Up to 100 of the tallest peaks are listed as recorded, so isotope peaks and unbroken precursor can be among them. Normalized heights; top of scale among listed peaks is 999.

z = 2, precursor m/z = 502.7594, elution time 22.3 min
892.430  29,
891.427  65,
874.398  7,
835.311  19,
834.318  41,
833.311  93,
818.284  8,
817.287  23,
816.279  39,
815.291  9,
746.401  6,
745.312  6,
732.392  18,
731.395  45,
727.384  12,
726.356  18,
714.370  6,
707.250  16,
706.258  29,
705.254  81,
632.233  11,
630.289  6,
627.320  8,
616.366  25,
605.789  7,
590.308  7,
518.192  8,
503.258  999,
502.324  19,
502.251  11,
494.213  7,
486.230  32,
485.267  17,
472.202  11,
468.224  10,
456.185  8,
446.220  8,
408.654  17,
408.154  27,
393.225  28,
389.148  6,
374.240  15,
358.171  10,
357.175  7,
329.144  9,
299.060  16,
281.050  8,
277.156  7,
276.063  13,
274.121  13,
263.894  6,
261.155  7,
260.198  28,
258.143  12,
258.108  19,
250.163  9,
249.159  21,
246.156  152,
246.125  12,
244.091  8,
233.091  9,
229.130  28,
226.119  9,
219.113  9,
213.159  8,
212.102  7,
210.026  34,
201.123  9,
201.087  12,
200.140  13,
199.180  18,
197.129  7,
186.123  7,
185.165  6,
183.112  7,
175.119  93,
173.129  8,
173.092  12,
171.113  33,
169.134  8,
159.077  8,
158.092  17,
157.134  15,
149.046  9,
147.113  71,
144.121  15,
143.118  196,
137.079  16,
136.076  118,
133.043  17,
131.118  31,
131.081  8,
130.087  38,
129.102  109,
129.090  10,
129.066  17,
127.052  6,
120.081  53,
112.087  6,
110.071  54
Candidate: IC[+57.0215]DLENIK (prob. 99%)
Mods: carbamidomethylation on C2; Mass error: +3.4 ppm; Matched intensity: 16%; Bonds covered: 6 of 7; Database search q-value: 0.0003
Fragment annotation:
y1-H2O: 129.10
y1: 147.11
y7: 891.43
y6: 731.40
y1-NH3: 130.09
y7 isotope: 892.43
y2: 260.20
y5: 616.37
y6 isotope: 732.39
Imm-C(cam): 133.04
y4-H2O: 485.27
y3: 374.24
b2: 274.12
a2: 246.13
y7 2+: 446.22
y7-NH3: 874.40
y6-NH3: 714.37
b3: 389.15
b6: 745.31

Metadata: Experimental condition: organism: Plasmodium falciparum; strain: NF54; extract: streptavidin pull-down of biotinylated proteins; method: nanoLC-MS/MS Orbitrap Exploris 480 DDA positive mode. The peptides result from digestion with trypsin. Peptides were fragmented with HCD.